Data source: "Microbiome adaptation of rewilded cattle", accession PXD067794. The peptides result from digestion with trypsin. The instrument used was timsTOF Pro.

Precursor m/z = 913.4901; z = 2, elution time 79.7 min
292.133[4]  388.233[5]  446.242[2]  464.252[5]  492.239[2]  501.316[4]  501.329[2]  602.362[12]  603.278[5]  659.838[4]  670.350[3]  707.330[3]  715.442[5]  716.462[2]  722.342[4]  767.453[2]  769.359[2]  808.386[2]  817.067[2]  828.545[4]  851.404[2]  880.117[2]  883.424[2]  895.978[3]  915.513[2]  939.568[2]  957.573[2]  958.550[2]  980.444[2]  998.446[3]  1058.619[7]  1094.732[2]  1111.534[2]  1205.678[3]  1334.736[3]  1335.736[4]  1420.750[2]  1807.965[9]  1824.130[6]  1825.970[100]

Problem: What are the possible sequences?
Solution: FGSSLEFTELLTLVNR
Chance of being right: 0.99

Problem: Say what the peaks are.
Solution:
ion	m/z
b3	292.133
y3	388.233
a5	464.252
b5	492.239
y4	501.316
y5	602.362
b6-H2O	603.278
y6	715.442
y7	828.545
b8-H2O	851.404
y8-H2O	939.568
y8	957.573
b9-H2O	980.444
b9	998.446
y9	1058.619
b10	1111.534
y10	1205.678
y11	1334.736
y11 13C	1335.736
b13-H2O	1420.750
prec	1825.970

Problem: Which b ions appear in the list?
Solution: b3, b5, b9 and b10.

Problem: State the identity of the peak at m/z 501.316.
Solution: The peak at m/z 501.316 is y4: the last 4 residues (LVNR), charge 1+.